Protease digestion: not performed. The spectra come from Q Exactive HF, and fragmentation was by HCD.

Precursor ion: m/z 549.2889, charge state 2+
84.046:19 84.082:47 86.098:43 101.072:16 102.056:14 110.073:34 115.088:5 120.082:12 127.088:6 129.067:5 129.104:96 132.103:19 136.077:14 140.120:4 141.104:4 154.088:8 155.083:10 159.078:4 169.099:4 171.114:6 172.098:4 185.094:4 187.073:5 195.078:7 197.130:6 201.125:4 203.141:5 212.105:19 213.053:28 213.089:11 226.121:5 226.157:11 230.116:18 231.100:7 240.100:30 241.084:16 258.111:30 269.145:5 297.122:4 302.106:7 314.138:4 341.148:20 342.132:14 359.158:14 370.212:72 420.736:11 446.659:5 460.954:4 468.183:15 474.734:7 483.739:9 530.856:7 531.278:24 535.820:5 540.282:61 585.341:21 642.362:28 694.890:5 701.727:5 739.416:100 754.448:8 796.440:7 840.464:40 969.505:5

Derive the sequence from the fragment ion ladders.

A neutral mass of 1096.563 Da follows from the precursor at m/z 549.2889 with charge 2+.

y series, read from the C-terminus, beginning at water plus a proton (19.018):
y1 132.103: +113.085 = L/I
y2 203.141: +71.038 = A
y(n) 585.341: +382.200 = a gap (residues unknown)
y(n) 642.362: +57.021 = G
y(n) 739.416: +97.054 = P
y(n) 840.464: +101.048 = T
y(n) 969.505: +129.041 = E
From the last y ion to the intact peptide (MH+): 128.07 = Q

In the b series, reading runs from the N-terminus and begins at a proton (1.007):
b2 258.111: +257.104 = perhaps A + W, or E + Q (order unknown)
b3 359.158: +101.047 = T

Reading, N- to C-terminus: QETPG[gap 382.200]AL (unresolved stretches are given as masses). Each L may be isoleucine.

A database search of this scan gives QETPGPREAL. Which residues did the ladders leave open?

382.200 = PRE (calculated 382.196)
The peptide's calculated mass is 1096.551 Da.

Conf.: 99%
Annotated peaks: 84.046 [imm(E-H2O)], 86.098 [imm(L/I)], 101.072 [a1], 102.056 [imm(E)], 127.088 [int. PG-CO], 132.103 [y1], 155.083 [int. PG], 203.141 [y2], 213.089 [int. ET-H2O], 230.116 [a2], 231.100 [int. ET], 240.100 [b2-H2O], 241.084 [b2-NH3], 258.111 [b2], 341.148 [b3-H2O], 342.132 [b3-NH3], 359.158 [b3], 370.212 [y7++], 420.736 [y8++], 474.734 [b9-H2O++], 483.739 [b9++], 540.282 [precursor-H2O++], 585.341 [y5], 642.362 [y6], 739.416 [y7], 840.464 [y8], 969.505 [y9]